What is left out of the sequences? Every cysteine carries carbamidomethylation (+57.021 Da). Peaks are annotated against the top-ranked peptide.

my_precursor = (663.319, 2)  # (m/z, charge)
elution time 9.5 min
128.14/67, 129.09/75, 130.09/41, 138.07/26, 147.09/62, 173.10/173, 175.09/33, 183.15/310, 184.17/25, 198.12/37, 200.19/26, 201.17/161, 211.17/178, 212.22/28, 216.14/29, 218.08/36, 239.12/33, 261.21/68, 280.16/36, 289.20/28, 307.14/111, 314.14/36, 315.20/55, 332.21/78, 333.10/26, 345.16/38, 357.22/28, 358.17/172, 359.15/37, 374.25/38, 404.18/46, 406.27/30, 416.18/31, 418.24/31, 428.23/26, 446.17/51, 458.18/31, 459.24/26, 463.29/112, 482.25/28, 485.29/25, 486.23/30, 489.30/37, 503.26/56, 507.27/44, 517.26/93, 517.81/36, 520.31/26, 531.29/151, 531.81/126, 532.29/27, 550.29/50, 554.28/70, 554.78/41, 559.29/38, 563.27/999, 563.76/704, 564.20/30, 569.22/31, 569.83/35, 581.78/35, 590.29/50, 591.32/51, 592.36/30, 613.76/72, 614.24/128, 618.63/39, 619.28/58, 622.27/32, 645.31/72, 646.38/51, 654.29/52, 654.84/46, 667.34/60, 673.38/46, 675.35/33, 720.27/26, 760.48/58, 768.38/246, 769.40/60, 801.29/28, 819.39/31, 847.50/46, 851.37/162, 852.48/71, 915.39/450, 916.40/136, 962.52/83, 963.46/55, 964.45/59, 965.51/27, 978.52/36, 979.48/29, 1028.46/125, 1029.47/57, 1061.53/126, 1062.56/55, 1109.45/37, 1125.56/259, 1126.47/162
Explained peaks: 147.09 [y1 +K], 307.14 [y2 +C], 406.27 [y3 +V], 507.27 [y4 +T], 667.34 [y5 +C], 768.38 [y6 +T], 915.39 [y7 +M(+15.99)], 1028.46 [y8 +I], 1125.56 [y9 +P], 563.27 [y9++], 614.24 [y10++ +T], 201.17 [b2 +VT], 819.39 [b7], 129.09 [y1-H2O], 289.20 [y2-H2O], 489.30 [y4-H2O], 183.15 [b2-H2O], 280.16 [b3-H2O], 173.10 [a2], 769.40 [y6 M+1], 916.40 [y7 M+1], 1029.47 [y8 M+1], 1126.47 [y9 M+1]
Proposed peptides: {"VTPIM(+15.99)TCTVCK": 0.99}
Modifications: oxidation on M5
Calculated mass: 1324.6189 Da
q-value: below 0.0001
Protein: Large ribosomal subunit protein eL42 (rpl44e, A9A5Z7)
Residues: 65-75
Neutral mass: 1324.623 Da
Residues whose order the peaks leave open: none

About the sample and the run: Taxon: Nitrosopumilus maritimus SCM1. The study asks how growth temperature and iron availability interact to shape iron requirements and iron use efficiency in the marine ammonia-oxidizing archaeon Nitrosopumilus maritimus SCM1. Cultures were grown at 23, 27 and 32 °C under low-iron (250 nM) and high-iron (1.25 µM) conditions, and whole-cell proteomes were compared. Experimental condition: strain: SCM1; material: whole cells; medium: trace metal clean medium with 1 mM ammonia. For digestion, trypsin was used. Recorded on Orbitrap Fusion. Low-resolution MS/MS; allow 0.5 m/z on fragment masses.